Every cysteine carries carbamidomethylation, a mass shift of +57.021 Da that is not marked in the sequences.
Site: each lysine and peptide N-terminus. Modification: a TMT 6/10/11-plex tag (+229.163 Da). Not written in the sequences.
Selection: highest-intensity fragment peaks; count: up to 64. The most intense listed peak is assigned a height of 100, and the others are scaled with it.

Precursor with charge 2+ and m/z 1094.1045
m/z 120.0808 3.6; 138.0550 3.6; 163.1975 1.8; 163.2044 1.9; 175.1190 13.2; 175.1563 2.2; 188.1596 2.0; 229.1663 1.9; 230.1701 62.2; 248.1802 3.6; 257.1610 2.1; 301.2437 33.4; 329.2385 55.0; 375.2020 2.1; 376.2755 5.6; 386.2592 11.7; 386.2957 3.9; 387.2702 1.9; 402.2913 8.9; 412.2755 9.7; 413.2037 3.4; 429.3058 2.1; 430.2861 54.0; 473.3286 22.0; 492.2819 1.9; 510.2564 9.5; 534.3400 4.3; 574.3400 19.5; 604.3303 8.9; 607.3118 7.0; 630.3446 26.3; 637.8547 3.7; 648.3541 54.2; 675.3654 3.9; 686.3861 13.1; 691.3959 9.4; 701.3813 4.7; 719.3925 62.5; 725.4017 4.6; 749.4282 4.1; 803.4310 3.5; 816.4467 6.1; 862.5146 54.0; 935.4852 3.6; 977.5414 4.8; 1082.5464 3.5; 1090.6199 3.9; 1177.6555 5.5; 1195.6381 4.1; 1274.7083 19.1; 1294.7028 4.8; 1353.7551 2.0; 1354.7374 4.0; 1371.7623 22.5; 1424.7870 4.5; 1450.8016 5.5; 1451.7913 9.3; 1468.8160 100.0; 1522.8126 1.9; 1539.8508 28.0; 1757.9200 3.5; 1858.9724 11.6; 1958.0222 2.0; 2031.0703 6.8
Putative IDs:
1. VTW[Dioxidation]APPPSIDLTNFLVR: 90%
PTMs: dioxidation on W3
Elemental formula: C99[13C]4H160N23[15N]O28
Calculated mass: 2186.1938 Da
Share of listed intensity explained: 81%
Protein: Fibronectin (FN1, P02751)
Location: 1376-1392
Observed mass: 2186.194 Da
Peak assignments: y1 +R = 175.12, y3 +LV = 387.27, y4 +F = 534.34, y6 +TN = 749.43, y7 +L = 862.51, y8 +D = 977.54, y9 +I = 1090.62, y10 +S = 1177.66, y11 +P = 1274.71, y11²⁺ = 637.85, y12 +P = 1371.76, y12²⁺ = 686.39, y13 +P = 1468.82, y15 +W[Dioxidation]A = 1757.92, y16 +T = 1858.97, b1 +V = 329.24, b2 +T = 430.29, b3 +W[Dioxidation] = 648.35, b4 +A = 719.39, b5 +P = 816.45, y2-NH3 = 257.16, y12-H2O = 1353.76, y12-NH3 = 1354.74, y13-H2O = 1450.80, y13-NH3 = 1451.79, y14-NH3 = 1522.81, b2-H2O = 412.28, b3-H2O = 630.34, b4-H2O = 701.38, a1 = 301.24, a2 = 402.29, a4 = 691.40, int NFL = 375.20, int PSID = 413.20, int PPPSI = 492.28, int PPSID = 510.26, int PPPSID = 607.31, immonium F = 120.08, whole tag = 230.17

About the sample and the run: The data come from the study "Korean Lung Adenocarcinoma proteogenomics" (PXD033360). Organism(s): Homo sapiens. Experimental condition: material: lung tissue; clinical group: never-smoker lung adenocarcinoma without EGFR or ALK alteration; extract: tryptic peptides, high-pH reversed-phase fraction, global proteome; fraction: 21. Peptides were produced with trypsin as the protease. MS instrument: Q Exactive | fragmentation: HCD.